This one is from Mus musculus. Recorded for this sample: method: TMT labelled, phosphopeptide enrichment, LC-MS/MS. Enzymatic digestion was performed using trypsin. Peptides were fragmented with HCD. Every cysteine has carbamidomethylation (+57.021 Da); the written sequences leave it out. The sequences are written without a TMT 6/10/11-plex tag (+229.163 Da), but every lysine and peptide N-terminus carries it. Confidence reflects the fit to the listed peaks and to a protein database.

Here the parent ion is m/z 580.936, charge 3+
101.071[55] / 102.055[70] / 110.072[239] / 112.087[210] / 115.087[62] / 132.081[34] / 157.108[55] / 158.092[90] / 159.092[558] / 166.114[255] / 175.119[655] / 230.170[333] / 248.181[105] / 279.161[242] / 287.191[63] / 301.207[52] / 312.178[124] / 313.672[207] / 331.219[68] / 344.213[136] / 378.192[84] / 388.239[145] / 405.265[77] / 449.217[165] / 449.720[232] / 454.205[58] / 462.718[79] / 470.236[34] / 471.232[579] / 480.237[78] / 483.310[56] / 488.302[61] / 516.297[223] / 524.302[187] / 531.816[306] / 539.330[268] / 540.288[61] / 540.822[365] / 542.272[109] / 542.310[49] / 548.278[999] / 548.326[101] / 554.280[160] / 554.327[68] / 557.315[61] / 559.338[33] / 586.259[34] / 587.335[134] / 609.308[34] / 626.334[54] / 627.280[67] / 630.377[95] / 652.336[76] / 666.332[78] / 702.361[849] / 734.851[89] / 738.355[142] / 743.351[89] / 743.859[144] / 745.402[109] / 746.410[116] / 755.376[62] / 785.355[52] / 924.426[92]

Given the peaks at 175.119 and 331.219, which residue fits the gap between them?
The interval measures 156.100 and matches arginine (R), residue mass 156.101.

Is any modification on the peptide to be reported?
Yes: phosphorylation on S8.

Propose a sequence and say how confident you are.
GTQADWES(ph)PERR
Certainty: 0.99

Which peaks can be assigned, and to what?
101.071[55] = Q immonium / 102.055[70] = E immonium / 110.072[239] = ? / 112.087[210] = R-NH3 immonium / 115.087[62] = ? / 132.081[34] = ? / 157.108[55] = y1-H2O / 158.092[90] = y1-NH3 / 159.092[558] = W immonium / 166.114[255] = y2^2+ / 175.119[655] = y1 / 230.170[333] = tag ion / 248.181[105] = ? / 279.161[242] = y4^2+ / 287.191[63] = b1 / 301.207[52] = ? / 312.178[124] = ? / 313.672[207] = y5-H3PO4^2+ / 331.219[68] = y2 / 344.213[136] = ? / 378.192[84] = y6-H3PO4^2+ / 388.239[145] = b2 / 405.265[77] = ? / 449.217[165] = ? / 449.720[232] = ? / 454.205[58] = ? / 462.718[79] = ? / 470.236[34] = ? / 471.232[579] = y7-H3PO4^2+ / 480.237[78] = ? / 483.310[56] = ? / 488.302[61] = a3 / 516.297[223] = b3 / 524.302[187] = ? / 531.816[306] = ? / 539.330[268] = ? / 540.288[61] = y4-NH3 / 540.822[365] = ? / 542.272[109] = ? / 542.310[49] = ? / 548.278[999] = p-H3PO4^3+ / 548.326[101] = ? / 554.280[160] = ? / 554.327[68] = ? / 557.315[61] = y4 / 559.338[33] = a4 / 586.259[34] = ? / 587.335[134] = b4 / 609.308[34] = ? / 626.334[54] = y5-H3PO4 / 627.280[67] = ? / 630.377[95] = ? / 652.336[76] = ? / 666.332[78] = ? / 702.361[849] = b5 / 734.851[89] = b11-H3PO4^2+ / 738.355[142] = ? / 743.351[89] = ? / 743.859[144] = ? / 745.402[109] = ? / 746.410[116] = ? / 755.376[62] = y6-H3PO4 / 785.355[52] = ? / 924.426[92] = ?